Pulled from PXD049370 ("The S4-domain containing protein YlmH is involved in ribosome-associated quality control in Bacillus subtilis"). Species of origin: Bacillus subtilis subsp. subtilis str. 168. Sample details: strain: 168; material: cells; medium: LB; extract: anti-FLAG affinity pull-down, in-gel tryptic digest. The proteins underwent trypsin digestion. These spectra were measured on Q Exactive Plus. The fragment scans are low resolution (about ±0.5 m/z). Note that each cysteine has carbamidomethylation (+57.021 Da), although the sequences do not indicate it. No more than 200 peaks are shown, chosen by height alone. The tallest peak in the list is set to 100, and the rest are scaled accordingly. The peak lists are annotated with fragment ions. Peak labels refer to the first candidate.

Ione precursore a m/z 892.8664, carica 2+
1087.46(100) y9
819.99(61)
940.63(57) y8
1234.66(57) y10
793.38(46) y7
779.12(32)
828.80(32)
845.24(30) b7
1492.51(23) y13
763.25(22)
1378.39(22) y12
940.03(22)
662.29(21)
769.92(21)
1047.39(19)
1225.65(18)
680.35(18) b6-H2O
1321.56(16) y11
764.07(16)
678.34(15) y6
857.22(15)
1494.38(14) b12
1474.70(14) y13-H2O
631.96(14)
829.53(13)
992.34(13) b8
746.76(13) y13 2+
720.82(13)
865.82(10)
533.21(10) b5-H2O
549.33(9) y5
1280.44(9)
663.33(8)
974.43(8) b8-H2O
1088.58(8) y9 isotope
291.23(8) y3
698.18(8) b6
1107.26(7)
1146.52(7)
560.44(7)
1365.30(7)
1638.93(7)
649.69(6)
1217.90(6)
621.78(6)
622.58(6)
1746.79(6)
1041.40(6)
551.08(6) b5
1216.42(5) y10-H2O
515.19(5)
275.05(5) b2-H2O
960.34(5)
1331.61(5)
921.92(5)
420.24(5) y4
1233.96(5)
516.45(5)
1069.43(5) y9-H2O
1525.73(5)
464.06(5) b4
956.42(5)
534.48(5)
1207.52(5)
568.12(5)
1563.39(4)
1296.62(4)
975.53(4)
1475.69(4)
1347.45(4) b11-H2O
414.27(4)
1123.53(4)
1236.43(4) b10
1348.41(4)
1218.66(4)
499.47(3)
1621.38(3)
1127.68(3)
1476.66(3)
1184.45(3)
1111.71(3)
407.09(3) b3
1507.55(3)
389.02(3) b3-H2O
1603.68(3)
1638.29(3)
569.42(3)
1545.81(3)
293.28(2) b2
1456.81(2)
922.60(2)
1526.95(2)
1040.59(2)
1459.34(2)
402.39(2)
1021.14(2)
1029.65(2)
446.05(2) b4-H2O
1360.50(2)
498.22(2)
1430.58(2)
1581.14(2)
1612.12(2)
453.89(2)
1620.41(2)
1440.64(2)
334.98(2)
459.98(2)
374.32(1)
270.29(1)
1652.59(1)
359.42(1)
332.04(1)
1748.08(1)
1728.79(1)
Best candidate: (+42.01)-YSNGSFFFDEEESGK (favoured, 70%)
Measured neutral mass: 1783.718 Da